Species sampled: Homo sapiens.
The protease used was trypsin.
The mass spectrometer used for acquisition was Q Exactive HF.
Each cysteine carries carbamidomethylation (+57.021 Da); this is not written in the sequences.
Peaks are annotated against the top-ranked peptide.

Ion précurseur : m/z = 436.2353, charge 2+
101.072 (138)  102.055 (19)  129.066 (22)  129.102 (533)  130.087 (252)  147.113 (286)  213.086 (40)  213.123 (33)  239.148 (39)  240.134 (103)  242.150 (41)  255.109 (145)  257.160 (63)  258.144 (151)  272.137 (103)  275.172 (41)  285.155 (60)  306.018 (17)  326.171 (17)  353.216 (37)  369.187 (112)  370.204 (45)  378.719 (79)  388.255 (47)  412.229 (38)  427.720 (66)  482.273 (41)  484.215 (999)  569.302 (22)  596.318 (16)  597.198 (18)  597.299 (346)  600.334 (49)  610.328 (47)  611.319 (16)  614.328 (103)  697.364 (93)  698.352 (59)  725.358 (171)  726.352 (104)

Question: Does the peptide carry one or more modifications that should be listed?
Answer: No.

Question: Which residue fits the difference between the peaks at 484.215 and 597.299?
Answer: For a gap of 113.084, the match is leucine or isoleucine (L/I), with residue mass 113.084.

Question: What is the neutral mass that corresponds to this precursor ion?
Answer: Using (m/z − 1.00728) × 2, the mass is 870.456 Da.

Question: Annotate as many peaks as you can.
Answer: 147.113 is y1, 275.172 is y2, 388.255 is y3, 600.334 is y5, 378.719 is y6++, 272.137 is b2, 369.187 is b3, 484.215 is b4, 597.299 is b5, 725.358 is b6, 129.102 is y1-H2O, 130.087 is y1-NH3, 257.160 is y2-H2O, 258.144 is y2-NH3, 370.204 is y6-NH3++, 255.109 is b2-NH3, 569.302 is a5, 697.364 is a6, 427.720 is prec-NH3++, 213.086 is internal PD, 242.150 is internal IQ, 326.171 is internal PDI, 482.273 is internal RPDI, 101.072 is imm Q

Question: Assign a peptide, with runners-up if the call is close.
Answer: DRPDIQK
Posterior probability: 99%

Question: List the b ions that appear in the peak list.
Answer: b2, b3, b4, b5 and b6.